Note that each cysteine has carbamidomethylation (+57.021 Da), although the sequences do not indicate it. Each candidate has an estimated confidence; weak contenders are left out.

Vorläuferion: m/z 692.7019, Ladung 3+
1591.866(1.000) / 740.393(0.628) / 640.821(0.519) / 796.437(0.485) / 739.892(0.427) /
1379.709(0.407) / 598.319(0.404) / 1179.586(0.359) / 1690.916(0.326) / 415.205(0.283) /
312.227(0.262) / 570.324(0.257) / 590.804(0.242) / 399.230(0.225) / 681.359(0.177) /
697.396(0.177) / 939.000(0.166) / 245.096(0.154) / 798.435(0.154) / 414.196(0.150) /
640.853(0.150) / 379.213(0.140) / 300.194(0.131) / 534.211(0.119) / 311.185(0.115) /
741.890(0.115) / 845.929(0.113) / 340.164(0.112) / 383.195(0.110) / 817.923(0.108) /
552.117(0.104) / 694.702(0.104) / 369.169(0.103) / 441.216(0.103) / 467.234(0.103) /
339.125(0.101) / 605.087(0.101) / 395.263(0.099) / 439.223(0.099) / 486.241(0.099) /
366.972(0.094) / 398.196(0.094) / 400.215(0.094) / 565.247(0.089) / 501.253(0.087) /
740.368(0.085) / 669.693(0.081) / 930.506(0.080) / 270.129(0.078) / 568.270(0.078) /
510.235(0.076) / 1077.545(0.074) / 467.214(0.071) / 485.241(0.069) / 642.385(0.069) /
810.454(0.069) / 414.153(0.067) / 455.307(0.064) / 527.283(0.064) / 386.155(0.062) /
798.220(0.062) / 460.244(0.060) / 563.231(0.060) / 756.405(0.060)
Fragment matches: 756.41 (y6); 460.24 (y7(2+)); 1179.59 (y9); 640.82 (y10(2+)); 1379.71 (y11); 739.89 (y12(2+)); 1591.87 (y13); 796.44 (y13(2+)); 1690.92 (y14); 939.00 (y16(2+)); 485.24 (b6); 598.32 (b7); 697.40 (b8); 681.36 (y11-H2O(2+)); 570.32 (a7); 300.19 (VVT internal); 312.23 (VLV internal); 340.16 (PNQ internal); 740.39 (y12(2+) iso1)
Interpretation: AGADAVLVVTPYYNKPNQR
Chance of being right: 0.99
Calculated mass: 2075.0800 Da | Backbone bonds with an ion: 9 of 18 | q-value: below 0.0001 | Protein's organism: Brucella abortus | Measured neutral mass: 2075.084 Da

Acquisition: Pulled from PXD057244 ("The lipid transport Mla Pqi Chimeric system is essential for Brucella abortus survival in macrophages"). Taxon: Brucella abortus. Sample conditions: material: cell lysate; extract: Strep-tag affinity pull-down of MpcA (MagStrep XT beads). enzyme=trypsin. Mass spectrometer: timsTOF Pro.